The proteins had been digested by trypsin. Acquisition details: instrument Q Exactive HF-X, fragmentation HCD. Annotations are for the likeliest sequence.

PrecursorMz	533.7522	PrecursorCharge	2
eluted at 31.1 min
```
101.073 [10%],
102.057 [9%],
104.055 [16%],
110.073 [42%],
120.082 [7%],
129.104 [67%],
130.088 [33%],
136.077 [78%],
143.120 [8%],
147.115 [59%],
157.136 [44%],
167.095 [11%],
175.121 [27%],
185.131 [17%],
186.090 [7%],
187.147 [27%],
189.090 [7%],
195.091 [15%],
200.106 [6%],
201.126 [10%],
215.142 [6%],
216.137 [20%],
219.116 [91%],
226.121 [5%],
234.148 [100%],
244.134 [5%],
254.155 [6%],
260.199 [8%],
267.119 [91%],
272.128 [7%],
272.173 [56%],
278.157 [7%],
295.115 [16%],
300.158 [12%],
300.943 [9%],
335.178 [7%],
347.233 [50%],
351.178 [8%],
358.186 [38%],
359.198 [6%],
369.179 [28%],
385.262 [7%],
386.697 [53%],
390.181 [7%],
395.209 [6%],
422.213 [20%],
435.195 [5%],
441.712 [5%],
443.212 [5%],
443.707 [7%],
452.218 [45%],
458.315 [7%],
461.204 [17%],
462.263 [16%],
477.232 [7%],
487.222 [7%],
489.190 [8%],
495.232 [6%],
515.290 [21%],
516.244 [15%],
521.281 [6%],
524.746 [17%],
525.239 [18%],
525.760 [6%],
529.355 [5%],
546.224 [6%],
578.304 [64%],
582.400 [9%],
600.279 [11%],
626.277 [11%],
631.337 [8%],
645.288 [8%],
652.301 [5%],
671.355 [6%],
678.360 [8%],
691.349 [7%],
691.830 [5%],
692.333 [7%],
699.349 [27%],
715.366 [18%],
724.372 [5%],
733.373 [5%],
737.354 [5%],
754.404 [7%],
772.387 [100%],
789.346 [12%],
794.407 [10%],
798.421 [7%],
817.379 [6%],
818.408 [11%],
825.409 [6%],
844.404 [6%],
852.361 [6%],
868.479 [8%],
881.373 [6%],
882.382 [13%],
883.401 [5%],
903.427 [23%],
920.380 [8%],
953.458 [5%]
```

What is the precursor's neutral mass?
In daltons, 1065.490, from (m/z − 1.00728) × 2.

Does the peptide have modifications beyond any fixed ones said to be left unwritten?
No, none.

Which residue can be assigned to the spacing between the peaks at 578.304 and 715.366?
The peaks are 137.062 apart, matching histidine (H) with residue mass 137.059.

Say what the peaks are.
147.115 → y1
278.157 → y2
335.178 → y3
422.213 → y4
521.281 → y5
578.304 → y6
715.366 → y7
358.186 → y7(2+)
772.387 → y8
386.697 → y8(2+)
903.427 → y9
452.218 → y9(2+)
295.115 → b2
546.224 → b5
645.288 → b6
789.346 → b8
920.380 → b9
129.104 → y1-18
130.088 → y1-17
443.212 → y9-18(2+)
443.707 → y9-17(2+)
267.119 → a2
524.746 → prec-18(2+)
525.239 → prec-17(2+)
167.095 → internal-GH-28
195.091 → internal-GH
226.121 → internal-GVS-18
244.134 → internal-GVS
104.055 → imm M
110.073 → imm H
136.077 → imm Y

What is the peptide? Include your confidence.
YMGHGVSGMK
ID confidence: very strong